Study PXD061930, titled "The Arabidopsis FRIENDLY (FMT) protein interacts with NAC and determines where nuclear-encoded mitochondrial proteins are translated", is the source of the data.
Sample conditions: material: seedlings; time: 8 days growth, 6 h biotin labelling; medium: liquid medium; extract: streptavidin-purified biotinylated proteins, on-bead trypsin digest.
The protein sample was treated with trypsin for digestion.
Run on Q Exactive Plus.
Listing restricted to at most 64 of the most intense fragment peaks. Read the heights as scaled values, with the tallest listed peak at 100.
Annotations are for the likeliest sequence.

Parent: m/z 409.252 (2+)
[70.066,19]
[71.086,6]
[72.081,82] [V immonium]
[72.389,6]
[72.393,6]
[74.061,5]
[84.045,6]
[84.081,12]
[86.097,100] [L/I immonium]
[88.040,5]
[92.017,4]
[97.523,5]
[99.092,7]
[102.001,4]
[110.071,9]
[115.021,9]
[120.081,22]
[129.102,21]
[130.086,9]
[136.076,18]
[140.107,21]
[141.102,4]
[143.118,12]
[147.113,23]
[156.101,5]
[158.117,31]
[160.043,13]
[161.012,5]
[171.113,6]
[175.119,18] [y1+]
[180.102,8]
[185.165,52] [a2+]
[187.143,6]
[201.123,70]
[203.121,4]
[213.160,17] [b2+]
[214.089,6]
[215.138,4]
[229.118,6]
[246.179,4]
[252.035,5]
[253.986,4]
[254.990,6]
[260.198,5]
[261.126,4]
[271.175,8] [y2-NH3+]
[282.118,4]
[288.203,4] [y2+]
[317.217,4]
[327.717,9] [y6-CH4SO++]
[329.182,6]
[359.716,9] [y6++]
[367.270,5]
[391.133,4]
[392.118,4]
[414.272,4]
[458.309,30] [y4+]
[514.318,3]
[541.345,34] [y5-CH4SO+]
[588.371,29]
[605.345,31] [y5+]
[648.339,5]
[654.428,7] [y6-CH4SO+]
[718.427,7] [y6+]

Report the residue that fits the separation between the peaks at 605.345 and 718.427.
With a residue mass of 113.084, leucine or isoleucine (L/I) matches the gap of 113.082.

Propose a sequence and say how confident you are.
VLM(+15.99)GLLR
Certainty: secure, 99%

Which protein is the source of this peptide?
Transportin-1 (TRN1, Q8H0U4), residues 481 to 487 (other genes whose proteins hold it: 4).

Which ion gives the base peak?
Peak at m/z 86.097, assigned L/I immonium: the immonium ion of leucine or isoleucine.

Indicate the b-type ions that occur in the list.
b2.